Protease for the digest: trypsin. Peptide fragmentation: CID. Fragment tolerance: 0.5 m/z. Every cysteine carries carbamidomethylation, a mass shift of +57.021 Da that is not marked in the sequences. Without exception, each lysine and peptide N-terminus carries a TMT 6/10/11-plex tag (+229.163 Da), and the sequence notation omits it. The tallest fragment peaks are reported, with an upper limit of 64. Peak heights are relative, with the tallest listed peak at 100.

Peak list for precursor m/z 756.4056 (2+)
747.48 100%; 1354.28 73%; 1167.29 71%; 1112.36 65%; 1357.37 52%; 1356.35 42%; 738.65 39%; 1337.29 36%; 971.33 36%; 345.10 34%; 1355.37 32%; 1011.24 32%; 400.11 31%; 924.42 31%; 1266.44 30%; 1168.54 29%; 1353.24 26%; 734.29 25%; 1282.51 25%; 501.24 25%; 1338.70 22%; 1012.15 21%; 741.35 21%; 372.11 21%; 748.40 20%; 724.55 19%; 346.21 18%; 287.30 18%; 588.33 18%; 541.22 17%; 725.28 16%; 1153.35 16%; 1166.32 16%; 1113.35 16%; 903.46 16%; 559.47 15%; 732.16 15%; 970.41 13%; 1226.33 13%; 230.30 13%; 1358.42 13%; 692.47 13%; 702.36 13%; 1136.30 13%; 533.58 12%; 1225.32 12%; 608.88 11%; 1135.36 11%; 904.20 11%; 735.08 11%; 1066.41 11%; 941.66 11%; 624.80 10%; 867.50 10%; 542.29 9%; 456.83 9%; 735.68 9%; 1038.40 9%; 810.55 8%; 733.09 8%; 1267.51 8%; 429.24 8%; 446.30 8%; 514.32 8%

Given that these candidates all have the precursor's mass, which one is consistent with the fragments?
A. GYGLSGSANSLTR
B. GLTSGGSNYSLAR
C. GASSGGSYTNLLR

Best fit: B

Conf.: very high
Marked peaks:
747.48  p-H2O^2
1112.36  y(11)
1011.24  y(10)
400.11  b(2)
924.42  y(9)
1266.44  b(11)
501.24  b(3)
1012.15  y(10)+i
372.11  a(2)
588.33  b(4)
1153.35  b(10)
1113.35  y(11)+i
903.46  b(8)
702.36  b(6)
1136.30  b(10)-NH3
1225.32  y(12)
1135.36  b(10)-H2O
1066.41  b(9)
867.50  y(8)
1267.51  b(11)+i
446.30  y(4)